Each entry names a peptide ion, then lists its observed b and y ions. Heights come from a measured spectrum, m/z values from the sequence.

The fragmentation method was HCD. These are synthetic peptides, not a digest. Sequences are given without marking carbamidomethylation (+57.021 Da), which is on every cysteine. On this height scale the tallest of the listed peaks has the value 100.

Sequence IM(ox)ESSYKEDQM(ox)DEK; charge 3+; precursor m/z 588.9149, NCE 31
147.113  16% y1 / 261.127  37% b2
276.155  40% y2 / 390.169  8% b3
391.182  4% y3 / 477.201  2% b4
519.724  7% y8^2+ / 538.218  4% y4
550.234  4% b9^2+ / 601.256  6% y9^2+
644.772  12% y10^2+ / 666.276  9% y5
688.288  37% y11^2+ / 727.297  2% b6
745.295  11% b12^2+ / 752.809  100% y12^2+
781.303  9% y6 / 826.327  98% y13^2+
910.346  15% y7 / 1038.441  8% y8

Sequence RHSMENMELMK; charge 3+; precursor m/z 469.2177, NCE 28
147.113  100% y1 / 147.587  10% b2^2+
191.103  35% b3^2+ / 256.624  24% b4^2+
278.153  24% y2 / 294.167  46% b2
321.145  44% b5^2+ / 378.166  55% b6^2+
381.199  71% b3 / 391.237  27% y3
443.687  15% b7^2+ / 508.208  41% b8^2+
520.280  49% y4 / 641.282  31% b5
651.320  43% y5 / 755.325  42% b6
765.363  63% y6 / 894.406  49% y7
1015.408  24% b8 / 1128.492  9% b9

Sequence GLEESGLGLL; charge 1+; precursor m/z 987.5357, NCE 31
171.113  97% b2 / 245.186  21% y2
300.155  72% b3 / 302.207  18% y3
415.292  13% y4 / 429.198  55% b4
472.313  16% y5 / 516.230  41% b5
559.345  16% y6 / 573.251  87% b6
686.336  74% b7 / 743.357  100% b8
856.441  27% b9

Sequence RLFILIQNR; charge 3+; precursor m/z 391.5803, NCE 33
175.119  100% y1 / 270.192  24% b2
289.162  28% y2 / 417.220  80% y3
417.261  80% b3 / 530.305  89% y4
530.345  97% b4 / 643.429  88% b5

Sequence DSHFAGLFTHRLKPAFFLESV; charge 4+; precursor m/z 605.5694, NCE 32
118.086  77% y1 / 203.066  2% b2
205.118  100% y2 / 334.161  2% y3
340.125  35% b3 / 487.194  14% b4
488.730  1% b9^2+ / 504.269  3% b13^3+
536.620  1% b14^3+ / 557.259  1% b10^2+
558.231  8% b5 / 560.299  2% b15^3+
594.313  2% y5 / 609.321  7% b16^3+
615.252  6% b6 / 635.310  6% b11^2+
658.344  26% b17^3+ / 691.852  4% b12^2+
696.039  19% b18^3+ / 728.336  7% b7
739.053  14% b19^3+ / 739.737  12% y19^3+
755.899  6% b13^2+ / 768.064  6% b20^3+
768.748  6% y20^3+ / 772.933  1% y13^2+
839.944  3% b15^2+ / 875.405  2% b8
913.478  3% b16^2+ / 987.013  3% b17^2+
1043.555  2% b18^2+

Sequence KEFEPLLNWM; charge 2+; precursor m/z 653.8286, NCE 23
150.058  20% y1 / 258.145  2% b2
336.138  50% y2 / 372.700  1% b6^2+
405.213  7% b3 / 429.242  4% b7^2+
450.181  26% y3 / 486.263  9% b8^2+
534.256  50% b4 / 563.265  8% y4
579.303  51% b9^2+ / 631.309  3% b5
676.349  1% y5 / 744.393  26% b6
773.401  39% y6 / 857.477  60% b7
902.444  4% y7 / 971.520  100% b8
1049.512  1% y8 / 1157.599  24% b9

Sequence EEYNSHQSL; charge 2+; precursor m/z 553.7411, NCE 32
110.071  22% Imm-H / 132.102  82% y1
219.134  45% y2 / 259.092  77% b2
484.251  40% y4 / 571.283  62% y5
685.326  100% y6 / 848.390  86% y7

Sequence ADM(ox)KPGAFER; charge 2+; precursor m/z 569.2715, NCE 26
175.119  13% y1 / 334.107  20% b3
402.722  3% y7^2+ / 462.202  7% b4
476.239  71% y8^2+ / 533.753  7% y9^2+
676.341  100% y6 / 687.313  3% b7
804.436  9% y7 / 963.424  3% b9

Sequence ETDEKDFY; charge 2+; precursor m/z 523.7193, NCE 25
182.081  100% y1 / 231.098  9% b2
329.150  9% y2 / 346.124  1% b3
408.674  4% y6^2+ / 444.177  1% y3
459.198  4% y7^2+ / 572.271  22% y4
603.262  1% b5 / 718.289  4% b6
816.341  37% y6 / 865.357  12% b7
917.389  5% y7

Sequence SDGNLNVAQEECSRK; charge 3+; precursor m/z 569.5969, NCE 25
147.113  9% y1 / 203.066  31% b2
374.131  6% b4 / 504.232  20% y8^2+
550.277  7% y4 / 553.767  24% y9^2+
610.788  71% y10^2+ / 667.330  43% y11^2+
724.352  17% y12^2+ / 752.862  100% y13^2+
810.376  16% y14^2+

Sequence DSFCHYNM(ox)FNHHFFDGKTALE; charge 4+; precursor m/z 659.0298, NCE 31
148.060  100% y1 / 203.066  71% b2
261.145  54% y2 / 582.788  26% y10^2+
618.346  43% y6 / 647.224  12% b5
651.317  9% y11^2+ / 708.339  24% y12^2+
708.651  37% y17^3+ / 733.373  67% y7
761.995  87% y18^3+ / 781.873  16% y13^2+
803.801  21% b12^2+ / 810.288  15% b6
811.018  56% y19^3+ / 840.028  15% y20^3+
877.335  9% b13^2+ / 880.441  56% y8
912.412  15% y15^2+ / 924.331  17% b7
993.944  17% y16^2+ / 1027.510  40% y9
1062.473  12% y17^2+ / 1164.568  13% y10

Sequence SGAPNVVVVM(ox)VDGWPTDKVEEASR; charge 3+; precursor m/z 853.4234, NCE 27
145.061  12% b2 / 175.119  3% y1
216.098  14% b3 / 313.151  3% b4
333.188  4% y3 / 409.722  2% y7^2+
427.194  7% b5 / 462.231  3% y4
526.262  30% b6 / 566.286  30% y10^2+
591.273  5% y5 / 625.330  13% b7
687.836  17% y12^2+ / 690.342  4% y6
724.399  12% b8 / 745.350  8% y13^2+
794.884  10% y14^2+ / 818.437  7% y7
868.401  27% y15^2+ / 917.936  47% y16^2+
933.464  2% y8 / 967.470  85% y17^2+
970.503  2% b10 / 1017.004  100% y18^2+
1034.511  9% y9 / 1066.538  25% y19^2+
1069.571  3% b11 / 1113.541  2% b21^2+
1123.560  17% y20^2+ / 1131.564  38% y10
1172.086  23% y21^2+ / 1184.598  2% b12
1207.605  2% y22^2+ / 1317.643  2% y11
1374.665  7% y12 / 1489.692  5% y13
1588.760  3% y14

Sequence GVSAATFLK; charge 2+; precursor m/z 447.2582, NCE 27
147.113  4% y1 / 157.097  29% b2
244.129  6% b3 / 260.197  4% y2
290.179  1% y5^2+ / 315.166  1% b4
325.697  1% y6^2+ / 369.213  5% y7^2+
386.203  1% b5 / 407.265  4% y3
418.747  1% y8^2+ / 487.251  1% b6
508.313  8% y4 / 579.350  28% y5
634.320  1% b7 / 650.387  16% y6
737.419  100% y7 / 747.404  1% b8